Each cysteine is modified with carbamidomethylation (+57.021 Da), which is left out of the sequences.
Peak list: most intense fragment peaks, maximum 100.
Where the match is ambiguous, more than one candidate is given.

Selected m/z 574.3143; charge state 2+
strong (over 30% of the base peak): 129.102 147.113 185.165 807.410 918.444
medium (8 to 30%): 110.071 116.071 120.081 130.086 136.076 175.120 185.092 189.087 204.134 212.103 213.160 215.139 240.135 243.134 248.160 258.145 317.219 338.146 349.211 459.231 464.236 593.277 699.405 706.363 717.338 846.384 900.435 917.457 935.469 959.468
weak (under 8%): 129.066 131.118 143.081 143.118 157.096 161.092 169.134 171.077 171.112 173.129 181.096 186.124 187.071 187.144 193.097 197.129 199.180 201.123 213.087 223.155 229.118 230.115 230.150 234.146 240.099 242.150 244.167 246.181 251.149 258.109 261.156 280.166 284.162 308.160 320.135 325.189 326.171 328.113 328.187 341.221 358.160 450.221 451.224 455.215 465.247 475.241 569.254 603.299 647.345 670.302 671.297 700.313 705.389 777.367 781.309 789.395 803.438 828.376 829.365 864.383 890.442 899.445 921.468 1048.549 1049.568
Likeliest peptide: VIQTLEDTTK
Chance of being right: 99%
Modifications: none | Elemental formula: C49H86N12O19 | Monoisotopic mass: 1146.6132 Da | Bonds covered: 9 of 9 | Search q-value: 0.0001 | From protein: TBC1 domain family member 9 (TBC1D9, Q6ZT07) | Neutral mass: 1146.614 Da
Ions assigned: 185.165 is a(2), 807.410 is y(7), 918.444 is y(8)-NH3, 129.102 is y(1)-H2O, 147.113 is y(1), 706.363 is y(6), 593.277 is y(5), 935.469 is y(8), 464.236 is y(4), 213.160 is b(2), 459.231 is y(8)-H2O^2+, 349.211 is y(3), 130.086 is y(1)-NH3, 917.457 is y(8)-H2O, 248.160 is y(2), 215.139 is int TL, 212.103 is int QT-H2O, 243.134 is int LE, 197.129 is int TL-H2O, 242.150 is int IQ, 187.144 is int TL-CO, 230.115 is int QT, 789.395 is y(7)-H2O, 358.160 is int LED, 341.221 is b(3), 1048.549 is y(9), 230.150 is y(2)-H2O

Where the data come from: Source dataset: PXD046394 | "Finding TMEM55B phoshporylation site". Sample: Homo sapiens. The sample: strain: U2OS; material: cells; genotype: TMEM55B wild type-GFP expression (adenovirus); extract: GFP pull-down, gel band, chymotrypsin digest. Tandem mass spectra were obtained on Orbitrap Fusion Lumos by means of HCD fragmentation.